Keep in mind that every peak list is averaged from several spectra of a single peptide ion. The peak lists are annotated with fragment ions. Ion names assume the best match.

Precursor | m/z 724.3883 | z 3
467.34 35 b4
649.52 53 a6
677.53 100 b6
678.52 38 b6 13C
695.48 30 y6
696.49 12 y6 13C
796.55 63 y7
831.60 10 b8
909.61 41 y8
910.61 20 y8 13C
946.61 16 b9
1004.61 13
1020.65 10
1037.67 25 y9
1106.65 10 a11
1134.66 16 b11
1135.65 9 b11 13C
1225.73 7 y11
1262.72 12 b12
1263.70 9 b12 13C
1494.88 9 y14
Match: NRPVPIPGN[Deamidated]GMQLTNVAHVR
Probability: 0.85
Could also be: another sequence or form - 0.15
Modifications: deamidation on N9
Monoisotopic mass: 2170.1429 Da
Matched intensity: 96%

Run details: This one is from Zea mays. For these spectra the fragmentation method was HCD. MS2 resolution: low (0.5 m/z tolerance).